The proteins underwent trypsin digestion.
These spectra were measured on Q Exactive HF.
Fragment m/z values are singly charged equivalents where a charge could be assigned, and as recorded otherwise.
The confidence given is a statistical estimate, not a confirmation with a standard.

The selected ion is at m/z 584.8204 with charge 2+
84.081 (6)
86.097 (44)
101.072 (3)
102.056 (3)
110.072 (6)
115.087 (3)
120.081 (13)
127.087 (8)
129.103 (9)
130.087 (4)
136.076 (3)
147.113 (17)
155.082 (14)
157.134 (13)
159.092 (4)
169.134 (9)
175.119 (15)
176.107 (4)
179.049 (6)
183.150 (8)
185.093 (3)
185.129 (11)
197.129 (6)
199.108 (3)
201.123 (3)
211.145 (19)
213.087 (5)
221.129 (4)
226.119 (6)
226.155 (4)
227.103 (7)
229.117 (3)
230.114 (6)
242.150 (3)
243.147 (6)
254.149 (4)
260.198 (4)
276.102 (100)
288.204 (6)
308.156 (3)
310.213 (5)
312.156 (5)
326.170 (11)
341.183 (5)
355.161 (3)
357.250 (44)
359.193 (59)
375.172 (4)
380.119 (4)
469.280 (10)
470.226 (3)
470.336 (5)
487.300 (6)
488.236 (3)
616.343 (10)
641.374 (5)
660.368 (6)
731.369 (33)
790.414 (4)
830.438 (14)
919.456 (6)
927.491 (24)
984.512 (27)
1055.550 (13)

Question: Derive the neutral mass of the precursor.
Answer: From (m/z − 1.00728) × 2 we get 1167.626 Da.

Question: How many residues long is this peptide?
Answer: Peptide length = 11 residues.

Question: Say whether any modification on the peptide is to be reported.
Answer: No, none.

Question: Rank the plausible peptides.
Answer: IAGPVDEQALR [0.99]

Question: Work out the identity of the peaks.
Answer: immonium L/I 86.097; immonium Q 101.072; immonium E 102.056; a_2 157.134; y_1 175.119; b_2 185.129; AGP internal 226.119; b_3 242.150; GPV internal 254.149; y_2 288.204; PVD internal 312.156; y_4 487.300; y_5 616.343; y_6 731.369; y_7 830.438; y_8 927.491; y_9 984.512; y_10 1055.550

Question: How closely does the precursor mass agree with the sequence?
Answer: The theoretical m/z is 584.8197, which gives an error of +1.2 ppm.